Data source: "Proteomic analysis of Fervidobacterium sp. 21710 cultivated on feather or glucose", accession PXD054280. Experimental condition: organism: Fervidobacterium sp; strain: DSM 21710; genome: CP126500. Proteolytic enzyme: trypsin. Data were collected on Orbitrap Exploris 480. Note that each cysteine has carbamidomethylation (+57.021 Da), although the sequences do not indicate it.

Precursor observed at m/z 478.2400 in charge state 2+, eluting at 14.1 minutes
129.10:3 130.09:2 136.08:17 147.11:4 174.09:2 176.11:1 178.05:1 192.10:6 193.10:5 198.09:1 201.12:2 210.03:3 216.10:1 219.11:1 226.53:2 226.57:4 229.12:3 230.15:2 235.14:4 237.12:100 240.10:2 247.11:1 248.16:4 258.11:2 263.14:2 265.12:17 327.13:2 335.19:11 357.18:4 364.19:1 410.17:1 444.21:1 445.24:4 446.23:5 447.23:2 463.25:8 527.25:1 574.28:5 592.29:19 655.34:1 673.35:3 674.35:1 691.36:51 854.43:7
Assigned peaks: 147.11 y1, 248.16 y2, 335.19 y3, 463.25 y4, 592.29 y5, 691.36 y6, 854.43 y7, 265.12 b2, 364.19 b3, 129.10 y1-H2O, 130.09 y1-NH3, 230.15 y2-H2O, 445.24 y4-H2O, 574.28 y5-H2O, 673.35 y6-H2O, 247.11 b2-H2O, 237.12 a2, 198.09 internal-QS-H2O, 201.12 internal-VE-CO, 216.10 internal-QS, 229.12 internal-VE, 235.14 internal-YV-CO, 240.10 internal-EQ-H2O, 258.11 internal-EQ, 263.14 internal-YV, 357.18 internal-VEQ, 444.21 internal-VEQS, 136.08 Imm-Y
Candidates: {"TYVEQSTK": 0.99}
Molecular formula: C41H66N10O16
Calculated mass: 954.4658 Da
Bond coverage: 7 of 7
Measured neutral mass: 954.465 Da